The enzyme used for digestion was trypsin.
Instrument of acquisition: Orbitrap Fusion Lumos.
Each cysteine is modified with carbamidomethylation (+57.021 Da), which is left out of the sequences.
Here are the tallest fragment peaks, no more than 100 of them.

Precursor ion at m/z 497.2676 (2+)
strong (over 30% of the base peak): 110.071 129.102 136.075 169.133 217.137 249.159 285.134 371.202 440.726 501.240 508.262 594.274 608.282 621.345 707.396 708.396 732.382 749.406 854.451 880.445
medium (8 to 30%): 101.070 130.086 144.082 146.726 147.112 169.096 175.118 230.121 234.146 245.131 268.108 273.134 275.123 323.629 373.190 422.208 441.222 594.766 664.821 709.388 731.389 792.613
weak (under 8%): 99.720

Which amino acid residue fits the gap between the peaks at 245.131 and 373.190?
Observed 128.059, residue mass 128.059, matched to glutamine (Q).

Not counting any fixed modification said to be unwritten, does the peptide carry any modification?
No reportable modification.

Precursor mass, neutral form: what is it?
It comes to 992.521 Da, via (m/z − 1.00728) × 2.

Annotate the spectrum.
{"y1 +K": 147.112, "y2 +S": 234.146, "y3 +H": 371.202, "y4 +H": 508.262, "y5 +L": 621.345, "y6 +Q": 749.406, "y7 +M": 880.445, "y7++": 440.726, "b2 +IM": 245.131, "b3 +Q": 373.190, "y1-H2O": 129.102, "y1-NH3": 130.086, "y6-H2O": 731.389, "y6-NH3": 732.382, "a2": 217.137, "imm Q": 101.070, "imm H": 110.071}

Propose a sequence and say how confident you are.
  IMQLHHSK (prob. 99%)

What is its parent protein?
Superoxide dismutase [Mn], mitochondrial (SOD2, P04179), residues 46 to 53.